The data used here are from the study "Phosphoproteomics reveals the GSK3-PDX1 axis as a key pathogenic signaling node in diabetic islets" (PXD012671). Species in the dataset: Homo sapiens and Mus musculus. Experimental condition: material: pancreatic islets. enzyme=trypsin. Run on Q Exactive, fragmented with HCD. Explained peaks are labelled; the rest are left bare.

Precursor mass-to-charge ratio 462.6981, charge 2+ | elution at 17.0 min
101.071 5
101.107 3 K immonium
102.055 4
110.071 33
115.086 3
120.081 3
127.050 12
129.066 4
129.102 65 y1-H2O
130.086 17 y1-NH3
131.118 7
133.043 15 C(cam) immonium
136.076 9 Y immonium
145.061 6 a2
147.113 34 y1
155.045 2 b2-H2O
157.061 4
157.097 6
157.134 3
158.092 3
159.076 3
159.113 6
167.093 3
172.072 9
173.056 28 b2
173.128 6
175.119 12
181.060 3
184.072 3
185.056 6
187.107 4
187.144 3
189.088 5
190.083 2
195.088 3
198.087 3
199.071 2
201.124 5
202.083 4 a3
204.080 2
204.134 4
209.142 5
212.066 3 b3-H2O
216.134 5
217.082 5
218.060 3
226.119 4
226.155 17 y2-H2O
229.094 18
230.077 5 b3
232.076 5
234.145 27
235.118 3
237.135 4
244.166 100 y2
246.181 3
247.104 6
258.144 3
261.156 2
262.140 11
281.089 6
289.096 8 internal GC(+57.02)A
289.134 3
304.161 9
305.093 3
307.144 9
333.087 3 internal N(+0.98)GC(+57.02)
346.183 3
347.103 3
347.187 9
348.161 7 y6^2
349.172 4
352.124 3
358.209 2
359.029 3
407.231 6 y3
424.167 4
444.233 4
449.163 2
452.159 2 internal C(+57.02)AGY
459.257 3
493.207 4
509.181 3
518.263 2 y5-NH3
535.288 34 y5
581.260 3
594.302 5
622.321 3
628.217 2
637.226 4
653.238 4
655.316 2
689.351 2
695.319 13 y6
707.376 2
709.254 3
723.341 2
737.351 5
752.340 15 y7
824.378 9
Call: GN(+0.98)GC(+57.02)AGYPK
How sure: very strong, 98%
Backbone bonds with an ion: 6 of 8; Source protein: Dual oxidase 2 (DUOX2, Q9NRD8); Measured neutral mass: 923.382 Da